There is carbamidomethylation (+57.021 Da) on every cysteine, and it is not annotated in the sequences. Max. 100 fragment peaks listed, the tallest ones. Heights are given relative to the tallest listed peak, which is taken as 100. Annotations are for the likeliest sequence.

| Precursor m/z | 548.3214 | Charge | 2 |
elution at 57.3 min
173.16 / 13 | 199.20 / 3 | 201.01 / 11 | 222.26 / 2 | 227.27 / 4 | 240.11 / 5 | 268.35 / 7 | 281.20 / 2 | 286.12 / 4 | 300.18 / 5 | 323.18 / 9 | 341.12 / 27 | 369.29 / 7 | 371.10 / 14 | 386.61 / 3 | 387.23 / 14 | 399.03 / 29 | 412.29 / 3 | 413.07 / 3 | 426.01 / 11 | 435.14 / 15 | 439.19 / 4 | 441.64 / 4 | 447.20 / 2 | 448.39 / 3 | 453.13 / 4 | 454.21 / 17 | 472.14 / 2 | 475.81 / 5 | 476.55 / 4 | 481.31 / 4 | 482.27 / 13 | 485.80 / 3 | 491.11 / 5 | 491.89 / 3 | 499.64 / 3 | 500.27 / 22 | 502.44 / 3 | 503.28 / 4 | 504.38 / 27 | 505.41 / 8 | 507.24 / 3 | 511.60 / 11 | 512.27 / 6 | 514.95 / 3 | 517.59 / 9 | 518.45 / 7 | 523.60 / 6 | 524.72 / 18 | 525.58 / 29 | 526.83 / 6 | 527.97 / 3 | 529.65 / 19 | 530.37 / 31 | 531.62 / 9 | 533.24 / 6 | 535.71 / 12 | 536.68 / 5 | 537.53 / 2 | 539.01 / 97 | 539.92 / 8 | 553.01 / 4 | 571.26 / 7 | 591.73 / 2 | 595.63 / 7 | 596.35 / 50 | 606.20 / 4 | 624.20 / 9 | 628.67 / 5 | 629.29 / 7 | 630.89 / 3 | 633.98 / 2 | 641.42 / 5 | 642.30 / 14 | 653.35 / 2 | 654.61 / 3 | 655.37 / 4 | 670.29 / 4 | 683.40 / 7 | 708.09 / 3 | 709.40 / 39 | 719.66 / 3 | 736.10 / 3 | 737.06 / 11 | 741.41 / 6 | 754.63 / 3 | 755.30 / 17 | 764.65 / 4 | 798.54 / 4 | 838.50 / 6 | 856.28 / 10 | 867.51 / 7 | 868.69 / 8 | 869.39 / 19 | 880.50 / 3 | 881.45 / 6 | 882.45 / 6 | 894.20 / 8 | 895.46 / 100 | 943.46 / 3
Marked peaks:
341.12 y3
454.21 y4
596.35 y6
709.40 y7
895.46 y9
201.01 b2
387.23 b4
500.27 b5
571.26 b6
642.30 b7
755.30 b8
856.28 b9
943.46 b10
323.18 y3-H2O
507.24 y5-H2O
482.27 b5-H2O
624.20 b7-H2O
173.16 a2
539.01 precursor-H2O++
First choice: SLGEIAALTSK(+6.02)
How sure: 99%
Close rivals: n/a
Chemical formula: C41[13C]6H84N12O17
Error: +0.3 ppm
Backbone bonds with an ion: 8 of 10
From protein: Vinculin (Vcl, Q64727)
Protein's organism: Mus musculus
Neutral mass: 1094.628 Da
Order not fixed by the main ion series: S1-L2, G3-E4

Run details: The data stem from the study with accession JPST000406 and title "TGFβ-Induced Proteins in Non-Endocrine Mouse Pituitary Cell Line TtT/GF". Species of origin: Mus musculus. Sample conditions: strain: TtT/GF; material: cultured cells; silac mix: vehicle (light) and SB431542 TGFβ receptor I inhibitor (heavy); fraction: fraction 11. The proteins underwent trypsin digestion. Acquisition instrument: LTQ Orbitrap. Fragments were measured at unit resolution, so match them within 0.5 m/z.